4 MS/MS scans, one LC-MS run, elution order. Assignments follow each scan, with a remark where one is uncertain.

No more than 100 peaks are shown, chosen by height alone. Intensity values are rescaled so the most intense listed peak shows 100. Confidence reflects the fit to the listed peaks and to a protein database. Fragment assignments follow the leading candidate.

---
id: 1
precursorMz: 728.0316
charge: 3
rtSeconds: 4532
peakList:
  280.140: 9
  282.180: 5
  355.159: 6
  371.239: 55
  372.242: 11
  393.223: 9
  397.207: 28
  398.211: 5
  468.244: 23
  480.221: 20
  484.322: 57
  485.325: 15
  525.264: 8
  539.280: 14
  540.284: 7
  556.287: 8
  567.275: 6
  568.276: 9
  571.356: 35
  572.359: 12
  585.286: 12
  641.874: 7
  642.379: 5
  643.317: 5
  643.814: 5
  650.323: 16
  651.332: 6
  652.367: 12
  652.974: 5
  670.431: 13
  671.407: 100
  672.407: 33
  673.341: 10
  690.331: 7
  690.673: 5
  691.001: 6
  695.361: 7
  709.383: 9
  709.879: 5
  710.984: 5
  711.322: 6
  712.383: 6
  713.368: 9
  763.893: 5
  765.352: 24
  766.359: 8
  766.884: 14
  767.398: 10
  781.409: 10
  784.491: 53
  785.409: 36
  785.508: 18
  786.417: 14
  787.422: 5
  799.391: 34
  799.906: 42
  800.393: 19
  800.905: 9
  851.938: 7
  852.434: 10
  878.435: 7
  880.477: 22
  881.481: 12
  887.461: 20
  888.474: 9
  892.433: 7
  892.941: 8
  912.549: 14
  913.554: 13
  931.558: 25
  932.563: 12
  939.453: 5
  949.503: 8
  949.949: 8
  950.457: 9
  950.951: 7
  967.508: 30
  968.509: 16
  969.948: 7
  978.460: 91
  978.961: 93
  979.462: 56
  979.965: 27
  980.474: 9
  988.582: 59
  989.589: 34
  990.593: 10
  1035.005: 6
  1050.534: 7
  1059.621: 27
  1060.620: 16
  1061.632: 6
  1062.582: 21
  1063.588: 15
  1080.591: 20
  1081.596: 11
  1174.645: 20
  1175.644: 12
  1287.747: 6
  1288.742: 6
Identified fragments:
480.221: y4
650.323: y6
765.352: y7
878.435: y8
643.317: y11(2+)
799.391: y14(2+)
892.433: y16(2+)
949.949: y17(2+)
978.460: y18(2+)
1035.005: y19(2+)
585.286: b6
709.383: b13(2+)
766.884: b14(2+)
851.938: b16(2+)
969.948: y18-17(2+)
567.275: b6-18
643.814: b12-18(2+)
651.332: y6 13C
709.879: b13(2+) 13C
766.359: y7 13C
852.434: b16(2+) 13C
892.941: y16(2+) 13C
950.457: y17(2+) 13C
950.951: y17(2+) 13C2
978.961: y18(2+) 13C
979.462: y18(2+) 13C2
979.965: y18(2+) 13C3
What it could be:
1. ILGN(deam)GEPSKPYFIDGISMSR	0.99

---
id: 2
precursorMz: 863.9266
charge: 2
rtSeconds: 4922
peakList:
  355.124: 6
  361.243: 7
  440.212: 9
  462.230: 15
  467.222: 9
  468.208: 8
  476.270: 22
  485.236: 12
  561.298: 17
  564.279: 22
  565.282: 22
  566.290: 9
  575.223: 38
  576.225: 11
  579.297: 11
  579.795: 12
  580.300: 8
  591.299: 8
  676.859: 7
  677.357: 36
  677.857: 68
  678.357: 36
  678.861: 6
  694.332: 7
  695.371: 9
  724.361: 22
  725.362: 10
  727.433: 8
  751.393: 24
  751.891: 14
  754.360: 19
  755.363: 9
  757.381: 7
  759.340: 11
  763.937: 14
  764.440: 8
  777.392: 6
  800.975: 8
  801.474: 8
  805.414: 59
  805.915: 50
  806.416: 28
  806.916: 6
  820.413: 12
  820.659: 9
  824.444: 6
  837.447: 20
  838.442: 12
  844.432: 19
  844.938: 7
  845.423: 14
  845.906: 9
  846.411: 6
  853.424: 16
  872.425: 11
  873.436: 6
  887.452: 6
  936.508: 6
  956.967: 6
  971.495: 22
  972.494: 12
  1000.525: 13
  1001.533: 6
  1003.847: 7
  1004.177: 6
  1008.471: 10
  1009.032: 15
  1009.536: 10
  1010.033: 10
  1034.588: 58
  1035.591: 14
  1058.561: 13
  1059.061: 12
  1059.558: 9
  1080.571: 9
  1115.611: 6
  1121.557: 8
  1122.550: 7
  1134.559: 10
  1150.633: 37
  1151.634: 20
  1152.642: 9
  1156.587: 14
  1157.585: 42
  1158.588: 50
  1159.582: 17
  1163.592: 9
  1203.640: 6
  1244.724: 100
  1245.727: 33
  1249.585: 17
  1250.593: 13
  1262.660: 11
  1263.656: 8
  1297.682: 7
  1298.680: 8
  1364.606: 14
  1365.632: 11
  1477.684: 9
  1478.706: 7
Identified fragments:
361.243: y3
476.270: y4
591.299: y5
754.360: y6
853.424: y7
1150.633: y10
805.414: y14(2+)
575.223: b5
759.340: b7
872.425: b8
971.495: b9
1134.559: b10
1249.585: b11
1364.606: b12
1477.684: b13
844.432: a8
576.225: b5 13C
755.363: y6 13C
805.915: y14(2+) 13C
806.416: y14(2+) 13C2
806.916: y14(2+) 13C3
873.436: b8 13C
972.494: b9 13C
1151.634: y10 13C
1152.642: y10 13C2
1250.593: b11 13C
What it could be:
1. DRGMDALIVYDDLTK with an M+2 precursor	0.99

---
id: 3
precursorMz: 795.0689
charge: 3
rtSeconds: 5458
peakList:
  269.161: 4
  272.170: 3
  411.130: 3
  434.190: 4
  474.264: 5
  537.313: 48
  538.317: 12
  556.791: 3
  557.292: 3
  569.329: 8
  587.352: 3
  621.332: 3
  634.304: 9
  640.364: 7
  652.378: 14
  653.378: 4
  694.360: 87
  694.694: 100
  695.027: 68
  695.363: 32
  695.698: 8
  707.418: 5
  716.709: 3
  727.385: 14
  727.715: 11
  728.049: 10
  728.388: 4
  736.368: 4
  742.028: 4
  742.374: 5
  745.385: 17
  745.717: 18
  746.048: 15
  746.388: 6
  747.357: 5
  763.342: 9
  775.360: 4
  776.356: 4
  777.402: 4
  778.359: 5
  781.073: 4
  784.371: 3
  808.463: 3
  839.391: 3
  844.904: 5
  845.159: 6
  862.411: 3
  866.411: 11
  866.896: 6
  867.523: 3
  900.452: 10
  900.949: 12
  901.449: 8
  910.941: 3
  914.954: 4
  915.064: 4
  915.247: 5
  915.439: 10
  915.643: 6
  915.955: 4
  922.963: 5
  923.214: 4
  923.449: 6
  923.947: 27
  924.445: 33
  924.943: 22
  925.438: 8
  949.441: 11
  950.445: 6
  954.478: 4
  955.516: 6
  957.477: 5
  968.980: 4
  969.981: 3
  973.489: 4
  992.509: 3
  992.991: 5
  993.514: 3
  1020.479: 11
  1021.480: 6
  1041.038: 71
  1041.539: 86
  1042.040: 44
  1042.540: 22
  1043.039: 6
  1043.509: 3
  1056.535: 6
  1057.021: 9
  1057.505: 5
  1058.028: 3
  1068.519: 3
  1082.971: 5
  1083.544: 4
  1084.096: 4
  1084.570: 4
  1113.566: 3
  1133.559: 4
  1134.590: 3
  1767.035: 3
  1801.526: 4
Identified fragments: none made
What it could be: no peptide assigned

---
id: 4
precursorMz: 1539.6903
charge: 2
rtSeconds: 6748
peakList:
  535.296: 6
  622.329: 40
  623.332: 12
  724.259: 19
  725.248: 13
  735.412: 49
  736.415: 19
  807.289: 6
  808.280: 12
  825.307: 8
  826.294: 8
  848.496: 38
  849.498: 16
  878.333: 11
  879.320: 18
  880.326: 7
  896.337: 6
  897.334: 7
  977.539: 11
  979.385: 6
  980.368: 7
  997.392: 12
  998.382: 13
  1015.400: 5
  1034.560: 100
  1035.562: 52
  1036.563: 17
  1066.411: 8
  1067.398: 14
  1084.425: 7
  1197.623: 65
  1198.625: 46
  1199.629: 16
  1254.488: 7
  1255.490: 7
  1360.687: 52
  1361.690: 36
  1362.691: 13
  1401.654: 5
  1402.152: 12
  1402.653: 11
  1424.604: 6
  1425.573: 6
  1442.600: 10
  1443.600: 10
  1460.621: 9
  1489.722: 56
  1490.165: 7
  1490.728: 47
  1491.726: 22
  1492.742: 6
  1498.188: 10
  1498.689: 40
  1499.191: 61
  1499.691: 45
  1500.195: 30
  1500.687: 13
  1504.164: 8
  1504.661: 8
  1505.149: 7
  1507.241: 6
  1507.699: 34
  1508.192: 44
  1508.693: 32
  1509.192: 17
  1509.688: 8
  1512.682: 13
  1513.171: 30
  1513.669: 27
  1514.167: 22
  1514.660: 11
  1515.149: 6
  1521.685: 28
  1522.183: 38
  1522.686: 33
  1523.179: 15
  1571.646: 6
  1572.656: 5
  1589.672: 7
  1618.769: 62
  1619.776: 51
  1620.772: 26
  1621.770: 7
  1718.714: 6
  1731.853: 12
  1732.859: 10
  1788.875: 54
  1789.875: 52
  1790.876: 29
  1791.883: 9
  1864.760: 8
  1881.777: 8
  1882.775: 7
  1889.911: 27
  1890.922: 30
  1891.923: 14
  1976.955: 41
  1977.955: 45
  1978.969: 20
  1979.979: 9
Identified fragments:
535.296: y4
622.329: y5
735.412: y6
848.496: y7
977.539: y8
1034.560: y9
1197.623: y10
1360.687: y11
1489.722: y12
1618.769: y13
1731.853: y14
1788.875: y15
1889.911: y16
1976.955: y17
1402.152: y25(2+)
1015.400: b9
1460.621: b14
1589.672: b15
1718.714: b16
1881.777: b17
724.259: b6-18
725.248: b6-17
825.307: b7-18
826.294: b7-17
896.337: b8-18
897.334: b8-17
997.392: b9-18
998.382: b9-17
1084.425: b10-18
1442.600: b14-18
1443.600: b14-17
1571.646: b15-18
1864.760: b17-17
1507.699: prec-64(2+)
623.332: y5 13C
736.415: y6 13C
849.498: y7 13C
1035.562: y9 13C
1036.563: y9 13C2
1198.625: y10 13C
1199.629: y10 13C2
1361.690: y11 13C
1362.691: y11 13C2
1402.653: y25(2+) 13C
1490.728: y12 13C
1491.726: y12 13C2
1492.742: y12 13C3
1508.192: prec-64(2+) 13C
1508.693: prec-64(2+) 13C2
1509.192: prec-64(2+) 13C3
1572.656: b15-18 13C
1619.776: y13 13C
1620.772: y13 13C2
1621.770: y13 13C3
1732.859: y14 13C
1789.875: y15 13C
1790.876: y15 13C2
1791.883: y15 13C3
1882.775: b17 13C
1890.922: y16 13C
1891.923: y16 13C2
1977.955: y17 13C
1978.969: y17 13C2
1979.979: y17 13C3
What it could be:
1. QM(ox)STN(deam)YTATSSTGLQ(deam)EYYGEILSNVFR	0.90
2. Q(deam)M(ox)STNYTATSSTGLQ(deam)EYYGEILSNVFR	0.05
The site of the modification is ambiguous.

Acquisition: The enzyme used for digestion was trypsin. Which instrument and fragmentation? LTQ Orbitrap Velos and CID.